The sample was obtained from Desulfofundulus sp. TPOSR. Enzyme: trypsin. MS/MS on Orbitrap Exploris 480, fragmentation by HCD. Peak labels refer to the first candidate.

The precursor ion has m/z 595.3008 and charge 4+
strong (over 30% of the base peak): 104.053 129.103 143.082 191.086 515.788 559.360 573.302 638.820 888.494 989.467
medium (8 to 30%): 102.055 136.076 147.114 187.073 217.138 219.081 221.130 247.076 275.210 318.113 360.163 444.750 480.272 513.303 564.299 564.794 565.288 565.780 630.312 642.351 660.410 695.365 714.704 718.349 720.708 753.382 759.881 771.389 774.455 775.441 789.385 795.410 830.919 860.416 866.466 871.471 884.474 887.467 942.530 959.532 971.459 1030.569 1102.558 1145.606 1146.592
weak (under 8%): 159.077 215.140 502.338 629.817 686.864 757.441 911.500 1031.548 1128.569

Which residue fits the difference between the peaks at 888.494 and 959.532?
It works out to 71.038, which fits alanine (A) (residue mass 71.037).

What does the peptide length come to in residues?
A total of 23 residues.

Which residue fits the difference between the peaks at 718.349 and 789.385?
Observed 71.036, residue mass 71.037, matched to alanine (A).

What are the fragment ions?
E immonium 102.055
M immonium 104.053
y1-H2O 129.103
internal-AA 143.082
y1 147.114
internal-TG 159.077
internal-DA 187.073
a2 191.086
b2 219.081
internal-MD 247.076
y2 275.210
internal-MDA 318.113
internal-IMD 360.163
y9²⁺ 444.750
y10²⁺ 480.272
y5 502.338
y11²⁺ 515.788
y6 559.360
y12-H2O²⁺ 564.299
y12-NH3²⁺ 564.794
y12²⁺ 573.302
y13-H2O²⁺ 629.817
y13-NH3²⁺ 630.312
y13²⁺ 638.820
y7 660.410
y14²⁺ 695.365
b6 718.349
y21³⁺ 720.708
y15²⁺ 759.881
y8 774.455
b7 789.385
y16²⁺ 795.410
y17²⁺ 830.919
b8 860.416
y9-NH3 871.471
y18²⁺ 887.467
y9 888.494
y10 959.532
b9-H2O 971.459
b9 989.467
y11 1030.569
b10 1102.558
y12-NH3 1128.569
y12 1145.606

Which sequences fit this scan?
1. SMEEKLAAEIMDAANNTGGAVKK	0.99

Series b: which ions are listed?
b2, b6, b7, b8, b9 and b10.

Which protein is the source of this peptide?
Small ribosomal subunit protein uS7 (rpsG, A0A1M6LYQ8, Desulfofundulus thermosubterraneus), residues 115 to 137.